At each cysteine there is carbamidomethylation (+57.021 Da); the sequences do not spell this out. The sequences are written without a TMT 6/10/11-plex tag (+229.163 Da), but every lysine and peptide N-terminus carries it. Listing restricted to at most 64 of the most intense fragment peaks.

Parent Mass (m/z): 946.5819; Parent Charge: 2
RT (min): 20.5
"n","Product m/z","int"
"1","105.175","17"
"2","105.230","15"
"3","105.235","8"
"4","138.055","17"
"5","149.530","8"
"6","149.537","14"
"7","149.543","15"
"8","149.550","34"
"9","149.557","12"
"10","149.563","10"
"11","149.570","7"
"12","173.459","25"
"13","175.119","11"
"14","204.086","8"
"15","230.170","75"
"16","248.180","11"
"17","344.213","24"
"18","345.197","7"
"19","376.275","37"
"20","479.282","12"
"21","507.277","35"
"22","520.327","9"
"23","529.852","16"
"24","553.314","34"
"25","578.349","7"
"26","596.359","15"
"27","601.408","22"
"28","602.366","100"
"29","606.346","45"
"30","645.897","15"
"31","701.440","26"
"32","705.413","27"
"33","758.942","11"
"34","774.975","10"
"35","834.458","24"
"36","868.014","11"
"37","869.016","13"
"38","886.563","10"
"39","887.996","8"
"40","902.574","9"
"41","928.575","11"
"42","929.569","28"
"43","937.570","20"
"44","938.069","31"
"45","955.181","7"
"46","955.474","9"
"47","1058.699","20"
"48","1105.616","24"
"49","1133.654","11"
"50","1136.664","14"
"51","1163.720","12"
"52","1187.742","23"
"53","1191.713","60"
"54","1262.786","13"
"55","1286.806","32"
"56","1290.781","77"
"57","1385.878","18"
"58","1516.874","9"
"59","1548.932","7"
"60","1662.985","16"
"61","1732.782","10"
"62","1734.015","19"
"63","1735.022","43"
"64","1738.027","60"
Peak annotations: y1 (376.275), y3 (602.366), y4 (701.440), y5 (1058.699), y5++ (529.852), y6 (1187.742), y7 (1286.806), y8 (1385.878), y9 (1548.932), y9++ (774.975), b1 (344.213), b2 (507.277), b3 (606.346), b4 (705.413), b5 (834.458), b6 (1191.713), b6++ (596.359), b7 (1290.781), b7++ (645.897), b9 (1516.874), b9++ (758.942), a2 (479.282), a3 (578.349), a6 (1163.720), a7 (1262.786), parent-H2O++ (937.570), parent-NH3++ (938.069), cleaved tag (230.170)
Possible sequences:
* NYVVEKVPEK 99%
Mods: only the fixed ones | Explained intensity: 58% | Protein match: L-amino-acid oxidase (IL4I1, Q96RQ9) | Location: 156-165 | Taxon: Homo sapiens

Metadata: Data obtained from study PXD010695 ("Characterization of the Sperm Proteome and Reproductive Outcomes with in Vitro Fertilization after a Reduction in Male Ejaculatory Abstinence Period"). Sample species: Homo sapiens. Proteolysis was carried out with trypsin. The mass spectrometer used was Orbitrap Fusion, with HCD as the fragmentation method.